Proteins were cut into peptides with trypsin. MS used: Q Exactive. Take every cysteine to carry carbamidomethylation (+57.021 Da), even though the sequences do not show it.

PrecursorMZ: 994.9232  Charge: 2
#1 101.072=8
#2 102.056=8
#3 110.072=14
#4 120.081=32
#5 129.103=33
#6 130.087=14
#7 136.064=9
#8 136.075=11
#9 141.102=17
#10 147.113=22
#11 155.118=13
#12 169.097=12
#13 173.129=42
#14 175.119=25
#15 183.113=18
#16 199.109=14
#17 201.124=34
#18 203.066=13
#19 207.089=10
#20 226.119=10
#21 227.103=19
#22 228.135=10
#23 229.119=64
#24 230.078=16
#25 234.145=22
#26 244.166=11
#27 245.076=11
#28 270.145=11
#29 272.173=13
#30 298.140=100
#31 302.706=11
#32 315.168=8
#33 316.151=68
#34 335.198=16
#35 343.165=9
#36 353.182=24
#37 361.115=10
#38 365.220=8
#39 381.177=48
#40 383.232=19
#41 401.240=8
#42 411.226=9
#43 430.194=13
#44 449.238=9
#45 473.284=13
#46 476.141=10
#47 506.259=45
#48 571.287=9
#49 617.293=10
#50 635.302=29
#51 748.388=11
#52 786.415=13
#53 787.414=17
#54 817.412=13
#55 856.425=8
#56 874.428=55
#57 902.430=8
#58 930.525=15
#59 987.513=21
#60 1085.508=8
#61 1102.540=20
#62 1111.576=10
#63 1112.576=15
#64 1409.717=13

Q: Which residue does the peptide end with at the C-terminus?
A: K (lysine).

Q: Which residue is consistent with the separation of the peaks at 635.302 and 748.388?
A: Measured gap 113.086 versus residue mass 113.084: a match to leucine or isoleucine (L/I).

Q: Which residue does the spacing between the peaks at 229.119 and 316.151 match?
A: Difference 87.032, in line with serine (S) (residue mass 87.032).

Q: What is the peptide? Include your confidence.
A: {"LDSINDMDLGS[Phospho]IEGNTSK": 0.90}

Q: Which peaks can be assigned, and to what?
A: imm(E) (102.056) | y1-H2O (129.103) | y1-NH3 (130.087) | y1 (147.113) | a2 (201.124) | internal DS (203.066) | internal IN (228.135) | b2 (229.119) | internal ND (230.078) | y2 (234.145) | b3-H2O (298.140) | internal SIN (315.168) | b3 (316.151) | y3 (335.198) | internal IND (343.165) | b4-H2O (411.226) | internal DSIN (430.194) | y4 (449.238) | y5 (506.259) | y6-H2O (617.293) | y6 (635.302) | y7 (748.388) | y8-H3PO4 (817.412) | y9-H3PO4 (874.428) | y10-H3PO4 (987.513) | y11-H3PO4 (1102.540)

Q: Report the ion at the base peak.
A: The signal at m/z 298.140 corresponds to b3-H2O, namely the first 3 residues (LDS), charge 1+ after loss of water.

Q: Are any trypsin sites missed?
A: Missed cleavages: none.

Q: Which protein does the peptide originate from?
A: Rhodopsin domain-containing protein (NCU04106, V5INC6), residues 313 to 330.